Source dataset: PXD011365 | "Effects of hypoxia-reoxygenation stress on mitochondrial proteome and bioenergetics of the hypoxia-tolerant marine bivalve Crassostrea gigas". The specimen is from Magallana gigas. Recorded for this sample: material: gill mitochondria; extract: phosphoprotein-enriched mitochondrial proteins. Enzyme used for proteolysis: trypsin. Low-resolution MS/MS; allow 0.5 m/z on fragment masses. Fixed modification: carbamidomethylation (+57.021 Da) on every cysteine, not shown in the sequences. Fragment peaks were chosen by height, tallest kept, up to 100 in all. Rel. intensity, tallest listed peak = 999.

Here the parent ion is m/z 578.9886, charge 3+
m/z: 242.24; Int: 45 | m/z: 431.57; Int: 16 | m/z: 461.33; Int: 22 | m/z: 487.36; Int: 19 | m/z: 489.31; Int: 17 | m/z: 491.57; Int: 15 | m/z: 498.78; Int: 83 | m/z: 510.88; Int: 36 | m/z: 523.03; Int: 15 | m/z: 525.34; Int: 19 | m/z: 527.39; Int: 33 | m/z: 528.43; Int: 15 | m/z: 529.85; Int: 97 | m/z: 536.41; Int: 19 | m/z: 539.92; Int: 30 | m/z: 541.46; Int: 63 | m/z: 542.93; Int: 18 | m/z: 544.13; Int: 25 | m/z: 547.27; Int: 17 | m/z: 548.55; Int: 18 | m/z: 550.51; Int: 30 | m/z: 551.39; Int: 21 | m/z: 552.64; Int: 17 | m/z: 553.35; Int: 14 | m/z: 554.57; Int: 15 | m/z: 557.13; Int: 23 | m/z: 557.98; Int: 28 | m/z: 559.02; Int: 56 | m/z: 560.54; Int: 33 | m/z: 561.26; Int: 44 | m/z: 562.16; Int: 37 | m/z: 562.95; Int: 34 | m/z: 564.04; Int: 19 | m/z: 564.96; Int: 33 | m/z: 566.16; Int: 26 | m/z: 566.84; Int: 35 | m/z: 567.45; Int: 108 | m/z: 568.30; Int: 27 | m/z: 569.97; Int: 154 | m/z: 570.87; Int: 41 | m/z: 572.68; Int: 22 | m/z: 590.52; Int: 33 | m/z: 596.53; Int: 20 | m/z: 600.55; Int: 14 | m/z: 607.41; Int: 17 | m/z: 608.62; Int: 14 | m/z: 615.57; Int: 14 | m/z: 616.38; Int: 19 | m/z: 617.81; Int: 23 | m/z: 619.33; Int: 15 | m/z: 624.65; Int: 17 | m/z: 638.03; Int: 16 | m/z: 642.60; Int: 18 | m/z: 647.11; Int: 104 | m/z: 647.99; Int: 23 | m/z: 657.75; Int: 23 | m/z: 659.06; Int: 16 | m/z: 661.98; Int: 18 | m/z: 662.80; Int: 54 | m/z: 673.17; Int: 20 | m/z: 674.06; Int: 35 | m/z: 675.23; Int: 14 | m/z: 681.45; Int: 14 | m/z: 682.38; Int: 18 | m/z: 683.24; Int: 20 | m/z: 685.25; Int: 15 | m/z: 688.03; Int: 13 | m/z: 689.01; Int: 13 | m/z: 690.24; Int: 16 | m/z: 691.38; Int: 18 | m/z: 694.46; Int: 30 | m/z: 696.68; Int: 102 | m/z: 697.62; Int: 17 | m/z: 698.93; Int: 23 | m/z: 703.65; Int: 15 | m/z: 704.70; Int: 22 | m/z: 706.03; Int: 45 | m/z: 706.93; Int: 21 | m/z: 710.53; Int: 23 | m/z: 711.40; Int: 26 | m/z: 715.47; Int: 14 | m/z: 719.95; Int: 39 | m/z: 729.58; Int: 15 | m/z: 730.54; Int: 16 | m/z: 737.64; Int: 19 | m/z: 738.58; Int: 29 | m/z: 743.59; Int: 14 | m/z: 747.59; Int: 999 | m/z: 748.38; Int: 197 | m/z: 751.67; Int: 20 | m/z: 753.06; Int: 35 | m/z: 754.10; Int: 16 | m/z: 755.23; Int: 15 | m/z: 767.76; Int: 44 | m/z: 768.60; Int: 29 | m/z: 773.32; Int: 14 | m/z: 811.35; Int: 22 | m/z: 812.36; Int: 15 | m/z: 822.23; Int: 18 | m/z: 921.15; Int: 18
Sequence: IKPLDDNKGFFITAR [98%]
Precursor mass error: -1.4 ppm
Cleavages seen: 5 of 14
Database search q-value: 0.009
Observed mass: 1733.944 Da
Order taken from the database: I1-K2, L4-D5, N7-F10, F11-R15
Fragment ions: 242.24 [b2], 498.78 [y13 3+], 527.39 [y9 2+], 564.96 [b10 2+], 567.45 [b5], 568.30 [b5 isotope], 698.93 [y12 2+], 747.59 [y13 2+]